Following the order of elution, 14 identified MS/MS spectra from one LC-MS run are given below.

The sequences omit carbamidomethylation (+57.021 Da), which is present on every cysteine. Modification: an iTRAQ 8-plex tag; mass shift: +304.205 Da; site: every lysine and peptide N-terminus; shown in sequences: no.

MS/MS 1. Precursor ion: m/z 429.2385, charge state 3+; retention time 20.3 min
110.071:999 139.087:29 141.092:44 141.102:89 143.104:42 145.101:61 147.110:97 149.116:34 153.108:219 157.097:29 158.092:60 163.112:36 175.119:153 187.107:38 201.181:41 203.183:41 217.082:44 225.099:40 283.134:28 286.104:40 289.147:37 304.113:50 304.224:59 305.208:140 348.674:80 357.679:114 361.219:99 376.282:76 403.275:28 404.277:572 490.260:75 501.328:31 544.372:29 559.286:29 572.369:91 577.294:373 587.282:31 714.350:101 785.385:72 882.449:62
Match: VPAHSESVR
Estimated probability: 90%
Runners-up: none found
Annotated peaks: 110.071: Imm-H | 158.092: y1-NH3 | 175.119: y1 | 187.107: int SV | 217.082: int SE | 225.099: int HS | 286.104: int SES-H2O | 289.147: y5²⁺ | 304.113: int SES | 348.674: y6-H2O²⁺ | 357.679: y6²⁺ | 361.219: y3 | 376.282: a1 | 404.277: b1 | 490.260: y4 | 501.328: b2 | 544.372: a3 | 559.286: y5-H2O | 572.369: b3 | 577.294: y5 | 714.350: y6 | 785.385: y7 | 882.449: y8

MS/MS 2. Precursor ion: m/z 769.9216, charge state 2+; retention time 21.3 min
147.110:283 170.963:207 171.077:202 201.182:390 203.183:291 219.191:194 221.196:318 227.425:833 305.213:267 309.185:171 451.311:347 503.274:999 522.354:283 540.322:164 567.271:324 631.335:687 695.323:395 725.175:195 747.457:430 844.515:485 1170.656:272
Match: M(ox)DQPPQAK
Estimated probability: 99%
Runners-up: none found
Annotated peaks: 451.311: y1 | 503.274: b2-CH4SO | 522.354: y2 | 567.271: b2 | 695.323: b3 | 747.457: y4 | 844.515: y5

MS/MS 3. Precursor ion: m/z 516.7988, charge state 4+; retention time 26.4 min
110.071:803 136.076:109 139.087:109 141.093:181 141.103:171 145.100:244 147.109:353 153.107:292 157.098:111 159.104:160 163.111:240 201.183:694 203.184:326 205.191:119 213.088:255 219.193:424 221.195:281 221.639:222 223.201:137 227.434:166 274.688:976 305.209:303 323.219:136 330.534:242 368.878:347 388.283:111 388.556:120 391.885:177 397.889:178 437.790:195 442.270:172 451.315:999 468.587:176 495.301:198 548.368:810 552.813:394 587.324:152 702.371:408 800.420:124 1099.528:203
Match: HKDDSPDLPK
Estimated probability: 99%
Runners-up: none found
Annotated peaks: 110.071: Imm-H | 213.088: int PD | 221.639: b1²⁺ | 274.688: y2²⁺ | 305.209: tag ion | 330.534: b3³⁺ | 368.878: b4³⁺ | 397.889: b5³⁺ | 437.790: b2²⁺ | 442.270: b1 | 451.315: y1 | 468.587: b7³⁺ | 495.301: b3²⁺ | 548.368: y2 | 552.813: b4²⁺ | 587.324: b5-H2O²⁺ | 702.371: b7²⁺

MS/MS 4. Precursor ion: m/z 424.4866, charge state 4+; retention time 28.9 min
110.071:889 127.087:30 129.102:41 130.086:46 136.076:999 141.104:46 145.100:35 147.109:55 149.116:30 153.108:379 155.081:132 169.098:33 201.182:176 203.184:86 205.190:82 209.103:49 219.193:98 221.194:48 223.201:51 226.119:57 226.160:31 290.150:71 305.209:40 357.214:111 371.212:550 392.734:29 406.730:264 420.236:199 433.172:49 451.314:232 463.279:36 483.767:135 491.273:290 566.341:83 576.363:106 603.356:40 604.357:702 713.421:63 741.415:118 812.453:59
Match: DALHAPGYDK
Estimated probability: 99%
Runners-up: none found
Annotated peaks: 110.071: Imm-H | 127.087: int PG-CO | 136.076: Imm-Y | 155.081: int PG | 169.098: int AP | 209.103: int HA | 226.119: int APG | 226.160: y1²⁺ | 305.209: tag ion | 371.212: b4²⁺ | 406.730: b5²⁺ | 420.236: b1 | 433.172: int PGYD | 451.314: y1 | 463.279: a2 | 483.767: b7²⁺ | 491.273: b2 | 566.341: y2 | 576.363: a3 | 604.357: b3 | 713.421: a4 | 741.415: b4 | 812.453: b5

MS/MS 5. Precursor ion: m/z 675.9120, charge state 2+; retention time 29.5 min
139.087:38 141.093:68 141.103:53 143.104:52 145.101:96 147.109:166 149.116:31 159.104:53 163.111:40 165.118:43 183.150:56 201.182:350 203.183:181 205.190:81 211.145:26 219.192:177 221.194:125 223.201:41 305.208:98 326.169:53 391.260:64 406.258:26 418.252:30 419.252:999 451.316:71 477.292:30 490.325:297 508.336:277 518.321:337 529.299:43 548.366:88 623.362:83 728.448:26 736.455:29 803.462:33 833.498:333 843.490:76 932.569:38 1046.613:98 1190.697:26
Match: NVPIDGK
Estimated probability: 99%
Runners-up: none found
Annotated peaks: 183.150: int PI-CO | 211.145: int PI | 326.169: int PID | 391.260: a1 | 419.252: b1 | 451.316: y1 | 490.325: a2 | 508.336: y2 | 518.321: b2 | 623.362: y3 | 728.448: b4 | 833.498: y5 | 843.490: b5 | 932.569: y6

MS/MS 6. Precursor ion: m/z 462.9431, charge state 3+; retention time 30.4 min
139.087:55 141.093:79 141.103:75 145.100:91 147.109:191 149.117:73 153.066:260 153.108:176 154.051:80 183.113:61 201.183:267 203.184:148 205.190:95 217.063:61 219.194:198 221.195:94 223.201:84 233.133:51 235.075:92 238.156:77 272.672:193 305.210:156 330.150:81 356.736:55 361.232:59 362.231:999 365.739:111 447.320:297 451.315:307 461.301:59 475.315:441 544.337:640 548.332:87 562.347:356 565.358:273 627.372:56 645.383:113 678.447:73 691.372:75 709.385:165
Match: GISM(ox)LNK
Estimated probability: 99%
Runners-up: none found
Annotated peaks: 217.063: int SM(ox)-H2O | 235.075: int SM(ox) | 305.210: tag ion | 362.231: b1 | 447.320: a2 | 451.315: y1 | 475.315: b2 | 544.337: b3-H2O | 548.332: y2-NH3 | 562.347: b3 | 565.358: y2 | 645.383: b4-CH4SO | 678.447: y3 | 691.372: b4-H2O | 709.385: b4

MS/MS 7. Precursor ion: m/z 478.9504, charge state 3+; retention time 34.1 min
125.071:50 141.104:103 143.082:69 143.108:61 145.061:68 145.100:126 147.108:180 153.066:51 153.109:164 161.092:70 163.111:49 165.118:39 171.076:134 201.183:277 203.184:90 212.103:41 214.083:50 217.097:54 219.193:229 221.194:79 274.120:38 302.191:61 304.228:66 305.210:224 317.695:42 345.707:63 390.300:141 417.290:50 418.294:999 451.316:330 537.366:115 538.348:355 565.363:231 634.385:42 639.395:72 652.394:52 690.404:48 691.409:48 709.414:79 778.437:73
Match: LFSGSTSK
Estimated probability: 99%
Runners-up: none found
Annotated peaks: 145.061: int SG | 305.210: tag ion | 390.300: a1 | 418.294: b1 | 451.316: y1 | 537.366: a2 | 538.348: y2 | 565.363: b2 | 634.385: b3-H2O | 639.395: y3 | 652.394: b3 | 691.409: b4-H2O | 709.414: b4 | 778.437: b5-H2O

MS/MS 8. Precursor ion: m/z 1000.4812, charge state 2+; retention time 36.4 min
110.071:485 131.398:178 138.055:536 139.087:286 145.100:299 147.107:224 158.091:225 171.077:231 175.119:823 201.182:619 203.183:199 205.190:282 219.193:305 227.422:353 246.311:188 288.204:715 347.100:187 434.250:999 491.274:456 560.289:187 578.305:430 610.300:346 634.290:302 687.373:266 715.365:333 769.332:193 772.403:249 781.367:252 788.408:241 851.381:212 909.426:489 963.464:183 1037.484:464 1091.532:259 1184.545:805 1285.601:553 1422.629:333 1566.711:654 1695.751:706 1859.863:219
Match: EGSHTFQGAFGCELR
Estimated probability: 99%
Runners-up: none found
Annotated peaks: 110.071: Imm-H | 158.091: y1-NH3 | 175.119: y1 | 288.204: y2 | 347.100: int GCE | 434.250: b1 | 491.274: b2 | 560.289: b3-H2O | 578.305: b3 | 610.300: b9²⁺ | 634.290: y5 | 687.373: a4 | 715.365: b4 | 781.367: y6 | 909.426: y8 | 1037.484: y9 | 1091.532: b7 | 1184.545: y10 | 1285.601: y11 | 1566.711: y14 | 1695.751: b13-NH3

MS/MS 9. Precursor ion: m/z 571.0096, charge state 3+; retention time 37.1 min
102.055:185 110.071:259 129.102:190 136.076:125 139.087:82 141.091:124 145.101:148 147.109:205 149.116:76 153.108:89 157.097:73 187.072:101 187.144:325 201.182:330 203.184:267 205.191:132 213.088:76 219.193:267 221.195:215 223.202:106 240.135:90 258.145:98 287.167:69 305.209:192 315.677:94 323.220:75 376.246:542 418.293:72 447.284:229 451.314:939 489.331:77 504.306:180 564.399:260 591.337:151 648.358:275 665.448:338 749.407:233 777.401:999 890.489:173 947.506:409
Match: AAGSGELGVTIK
Estimated probability: 99%
Runners-up: none found
Annotated peaks: 102.055: Imm-E | 129.102: int GV-CO | 157.097: int GV | 187.072: int GE | 258.145: int GVT | 305.209: tag ion | 376.246: b1 | 447.284: b2 | 451.314: y1 | 504.306: b3 | 564.399: y2 | 591.337: b4 | 648.358: b5 | 665.448: y3 | 749.407: a6 | 777.401: b6 | 890.489: b7 | 947.506: b8

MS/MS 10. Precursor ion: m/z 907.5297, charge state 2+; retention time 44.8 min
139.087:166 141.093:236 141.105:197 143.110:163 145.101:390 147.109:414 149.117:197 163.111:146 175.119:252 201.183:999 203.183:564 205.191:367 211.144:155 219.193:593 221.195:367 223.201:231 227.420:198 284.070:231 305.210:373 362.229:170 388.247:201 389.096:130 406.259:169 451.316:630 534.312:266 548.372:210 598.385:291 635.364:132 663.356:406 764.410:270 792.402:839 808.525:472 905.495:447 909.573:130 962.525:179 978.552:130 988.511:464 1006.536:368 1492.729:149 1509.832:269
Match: TQEELTPLFK
Estimated probability: 99%
Runners-up: none found
Annotated peaks: 305.210: tag ion | 406.259: b1 | 451.316: y1 | 534.312: b2 | 598.385: y2 | 635.364: a3 | 663.356: b3 | 764.410: a4 | 792.402: b4 | 808.525: y4 | 905.495: b5 | 909.573: y5 | 988.511: b6-H2O | 1006.536: b6

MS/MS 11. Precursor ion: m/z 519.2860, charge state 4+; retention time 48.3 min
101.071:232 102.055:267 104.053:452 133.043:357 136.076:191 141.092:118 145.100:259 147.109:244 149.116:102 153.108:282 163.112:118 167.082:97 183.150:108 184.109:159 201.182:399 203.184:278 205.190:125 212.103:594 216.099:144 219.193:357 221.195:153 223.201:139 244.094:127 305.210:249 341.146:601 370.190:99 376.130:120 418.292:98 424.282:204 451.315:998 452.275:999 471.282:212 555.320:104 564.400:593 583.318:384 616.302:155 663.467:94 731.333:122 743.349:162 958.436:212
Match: FMCSQLPNEVLK
Estimated probability: 99%
Runners-up: none found
Annotated peaks: 101.071: Imm-Q | 102.055: Imm-E | 104.053: Imm-M | 133.043: Imm-C(cam) | 305.210: tag ion | 341.146: int PNE | 424.282: a1 | 451.315: y1 | 452.275: b1 | 555.320: a2 | 564.400: y2 | 583.318: b2 | 663.467: y3 | 743.349: b3 | 958.436: b5

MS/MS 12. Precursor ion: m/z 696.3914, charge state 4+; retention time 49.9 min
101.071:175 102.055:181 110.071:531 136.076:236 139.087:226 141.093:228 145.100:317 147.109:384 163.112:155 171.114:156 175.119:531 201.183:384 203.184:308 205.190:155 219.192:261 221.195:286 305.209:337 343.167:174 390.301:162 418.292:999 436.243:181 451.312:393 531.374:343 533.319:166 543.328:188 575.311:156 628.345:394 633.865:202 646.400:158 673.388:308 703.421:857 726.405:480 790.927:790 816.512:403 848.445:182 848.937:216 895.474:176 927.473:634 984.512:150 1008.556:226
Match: IIDGILGTDEGQQILQRPVQER
Estimated probability: 99%
Runners-up: none found
Annotated peaks: 101.071: Imm-Q | 102.055: Imm-E | 171.114: int GI | 175.119: y1 | 305.209: tag ion | 390.301: a1 | 418.292: b1 | 531.374: b2 | 628.345: y5 | 633.865: y10²⁺ | 646.400: b3 | 703.421: b4 | 726.405: y12²⁺ | 790.927: y13²⁺ | 816.512: b5 | 848.445: y14²⁺ | 895.474: y7-NH3 | 927.473: y16²⁺ | 1008.556: y8-NH3

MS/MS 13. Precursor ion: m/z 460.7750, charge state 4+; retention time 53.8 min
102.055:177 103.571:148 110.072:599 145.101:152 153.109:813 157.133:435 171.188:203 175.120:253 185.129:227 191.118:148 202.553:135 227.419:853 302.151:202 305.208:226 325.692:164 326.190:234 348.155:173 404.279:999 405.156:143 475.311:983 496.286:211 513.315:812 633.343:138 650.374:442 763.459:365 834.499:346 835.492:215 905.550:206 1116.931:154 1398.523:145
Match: VALAEFAALHGPALR
Estimated probability: 99%
Runners-up: none found
Annotated peaks: 102.055: Imm-E | 110.072: Imm-H | 157.133: int AL-CO | 175.120: y1 | 185.129: int AL | 325.692: y6²⁺ | 348.155: int AEF | 404.279: b1 | 475.311: b2 | 496.286: y5-NH3 | 513.315: y5 | 633.343: y6-NH3 | 650.374: y6 | 763.459: y7 | 834.499: y8

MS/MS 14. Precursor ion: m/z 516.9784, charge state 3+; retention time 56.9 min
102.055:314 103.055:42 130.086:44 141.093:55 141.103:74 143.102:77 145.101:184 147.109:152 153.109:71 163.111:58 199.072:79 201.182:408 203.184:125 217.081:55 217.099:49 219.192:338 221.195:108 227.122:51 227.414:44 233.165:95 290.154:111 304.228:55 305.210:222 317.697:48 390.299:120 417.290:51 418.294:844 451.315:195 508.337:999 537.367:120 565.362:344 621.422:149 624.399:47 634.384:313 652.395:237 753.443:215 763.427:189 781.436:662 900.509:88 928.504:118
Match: LFSEFLGK
Estimated probability: 99%
Runners-up: none found
Annotated peaks: 102.055: Imm-E | 199.072: int SE-H2O | 217.081: int SE | 305.210: tag ion | 390.299: a1 | 418.294: b1 | 451.315: y1 | 508.337: y2 | 537.367: a2 | 565.362: b2 | 621.422: y3 | 624.399: a3 | 634.384: b3-H2O | 652.395: b3 | 753.443: a4 | 763.427: b4-H2O | 781.436: b4 | 900.509: a5 | 928.504: b5

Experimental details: organism=Capra hircus. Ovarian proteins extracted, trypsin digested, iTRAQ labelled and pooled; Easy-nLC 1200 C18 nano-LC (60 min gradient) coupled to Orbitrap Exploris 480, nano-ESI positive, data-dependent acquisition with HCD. Proteolytic enzyme: trypsin.